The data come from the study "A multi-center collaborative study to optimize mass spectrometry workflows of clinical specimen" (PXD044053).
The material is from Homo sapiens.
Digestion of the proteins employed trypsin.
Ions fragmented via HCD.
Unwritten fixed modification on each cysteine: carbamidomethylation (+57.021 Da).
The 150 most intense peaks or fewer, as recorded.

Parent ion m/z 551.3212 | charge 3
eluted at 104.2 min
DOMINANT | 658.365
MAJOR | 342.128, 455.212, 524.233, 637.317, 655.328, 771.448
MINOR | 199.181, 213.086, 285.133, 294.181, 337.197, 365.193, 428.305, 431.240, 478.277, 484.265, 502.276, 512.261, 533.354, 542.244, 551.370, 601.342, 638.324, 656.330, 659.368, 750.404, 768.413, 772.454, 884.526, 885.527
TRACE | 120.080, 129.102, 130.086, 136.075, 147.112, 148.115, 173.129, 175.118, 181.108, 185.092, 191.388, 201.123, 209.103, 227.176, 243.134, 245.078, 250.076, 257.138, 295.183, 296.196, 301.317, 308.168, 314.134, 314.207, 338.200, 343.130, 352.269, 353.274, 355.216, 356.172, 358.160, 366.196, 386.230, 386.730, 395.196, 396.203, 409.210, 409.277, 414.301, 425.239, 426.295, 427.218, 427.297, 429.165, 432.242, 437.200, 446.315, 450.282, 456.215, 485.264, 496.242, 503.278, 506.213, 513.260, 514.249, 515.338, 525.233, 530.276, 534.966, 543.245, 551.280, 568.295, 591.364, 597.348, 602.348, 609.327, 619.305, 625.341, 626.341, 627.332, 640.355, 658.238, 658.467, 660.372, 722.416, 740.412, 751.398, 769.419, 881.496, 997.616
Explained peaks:
mz,ion
147.112,y1 +K
294.181,y2 +F
431.240,y3 +H
502.276,y4 +A
601.342,y5 +V
658.365,y6 +G
771.448,y7 +L
386.230,y7^2
884.526,y8 +L
997.616,y9 +L
213.086,b2 +PD
342.128,b3 +E
455.212,b4 +I
542.244,b5 +S
655.328,b6 +I
768.413,b7 +L
881.496,b8 +L
129.102,y1-18
130.086,y1-17
484.265,y4-18
437.200,b4-18
524.233,b5-18
637.317,b6-18
750.404,b7-18
185.092,a2
314.134,a3
427.218,a4
514.249,a5
627.332,a6
740.412,a7
173.129,int IS-28
181.108,int AH-28
199.181,int IL-28
201.123,int IS
209.103,int AH
227.176,int IL
243.134,int EI
245.078,int DE
257.138,int HF-28
285.133,int HF
296.196,int ISI-18
308.168,int VAH
314.207,int ISI
356.172,int AHF
358.160,int DEI
365.193,int GVAH
120.080,immonium F
295.183,y2 isotope
343.130,b3 isotope
366.196,int GVAH isotope
386.730,y7^2 isotope
432.242,y3 isotope
456.215,b4 isotope
485.264,y4-18 isotope
503.278,y4 isotope
525.233,b5-18 isotope
543.245,b5 isotope
602.348,y5 isotope
638.324,b6-18 isotope
656.330,b6 isotope
659.368,y6 isotope
660.372,y6 2nd isotope
769.419,b7 isotope
772.454,y7 isotope
885.527,y8 isotope
Hits:
- PDEISILLLGVAHFK (0.99)
Chemical formula: C78H126N18O21; Theoretical neutral mass: 1650.9345 Da; Intensity explained: 76%; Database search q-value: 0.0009; Source protein: Pigment epithelium-derived factor (SERPINF1, P36955); Residues: 200-214; Species: Homo sapiens; Neutral mass: 1650.942 Da; Termini: one end was not made by the enzyme; Residues whose order the peaks leave open: P1-D2